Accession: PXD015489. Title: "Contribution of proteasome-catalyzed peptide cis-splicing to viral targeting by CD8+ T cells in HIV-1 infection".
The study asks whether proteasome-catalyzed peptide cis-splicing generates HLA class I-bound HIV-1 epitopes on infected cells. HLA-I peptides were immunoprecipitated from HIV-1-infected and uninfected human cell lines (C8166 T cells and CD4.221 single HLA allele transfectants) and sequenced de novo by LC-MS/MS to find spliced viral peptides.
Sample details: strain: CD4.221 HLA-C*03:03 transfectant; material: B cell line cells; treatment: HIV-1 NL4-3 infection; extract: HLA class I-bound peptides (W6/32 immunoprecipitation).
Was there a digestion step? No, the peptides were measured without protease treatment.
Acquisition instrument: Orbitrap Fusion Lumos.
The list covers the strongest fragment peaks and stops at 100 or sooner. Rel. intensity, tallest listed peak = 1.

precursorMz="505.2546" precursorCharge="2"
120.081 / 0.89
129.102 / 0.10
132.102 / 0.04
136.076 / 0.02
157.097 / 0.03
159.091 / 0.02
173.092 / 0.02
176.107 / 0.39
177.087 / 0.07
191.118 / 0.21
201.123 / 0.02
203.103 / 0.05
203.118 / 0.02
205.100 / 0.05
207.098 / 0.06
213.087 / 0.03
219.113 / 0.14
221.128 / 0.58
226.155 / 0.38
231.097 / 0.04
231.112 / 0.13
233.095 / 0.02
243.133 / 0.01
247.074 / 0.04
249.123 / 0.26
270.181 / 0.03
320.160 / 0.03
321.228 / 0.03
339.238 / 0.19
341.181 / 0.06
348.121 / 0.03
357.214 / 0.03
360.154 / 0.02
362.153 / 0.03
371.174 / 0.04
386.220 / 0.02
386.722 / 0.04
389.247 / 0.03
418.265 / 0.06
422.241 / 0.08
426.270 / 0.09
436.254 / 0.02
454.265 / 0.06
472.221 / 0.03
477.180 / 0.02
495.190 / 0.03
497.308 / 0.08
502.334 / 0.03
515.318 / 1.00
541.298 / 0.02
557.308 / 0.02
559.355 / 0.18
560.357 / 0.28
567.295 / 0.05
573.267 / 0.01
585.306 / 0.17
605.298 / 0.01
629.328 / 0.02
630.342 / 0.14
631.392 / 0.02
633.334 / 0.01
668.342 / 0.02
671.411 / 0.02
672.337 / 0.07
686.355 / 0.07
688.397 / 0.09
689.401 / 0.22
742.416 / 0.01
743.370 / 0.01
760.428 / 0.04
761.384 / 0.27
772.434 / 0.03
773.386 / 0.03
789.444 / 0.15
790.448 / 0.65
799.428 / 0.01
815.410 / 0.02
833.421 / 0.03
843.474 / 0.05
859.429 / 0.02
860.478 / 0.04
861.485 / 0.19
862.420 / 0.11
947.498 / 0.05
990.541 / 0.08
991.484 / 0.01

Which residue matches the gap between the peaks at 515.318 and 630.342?
A gap of 115.024 fits aspartate (D), residue mass 115.027.

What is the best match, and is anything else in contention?
FTMDPKLSA 0.99

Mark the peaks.
120.081 -> imm(F), 177.087 -> y2, 201.123 -> y4-NH3^2, 205.100 -> internal-TM-CO, 213.087 -> internal-DP, 221.128 -> a2, 226.155 -> internal-PK, 231.112 -> b2-H2O, 233.095 -> internal-TM, 247.074 -> internal-MD, 249.123 -> b2, 339.238 -> internal-PKL, 341.181 -> internal-DPK, 348.121 -> internal-TMD, 362.153 -> b3-H2O, 418.265 -> y4, 426.270 -> internal-PKLS, 454.265 -> internal-DPKL, 472.221 -> internal-MDPK, 477.180 -> b4-H2O, 495.190 -> b4, 497.308 -> y5-H2O, 515.318 -> y5, 630.342 -> y6, 743.370 -> y7-H2O, 761.384 -> y7, 815.410 -> b7-H2O, 833.421 -> b7

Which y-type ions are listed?
y2, y4, y5, y6 and y7.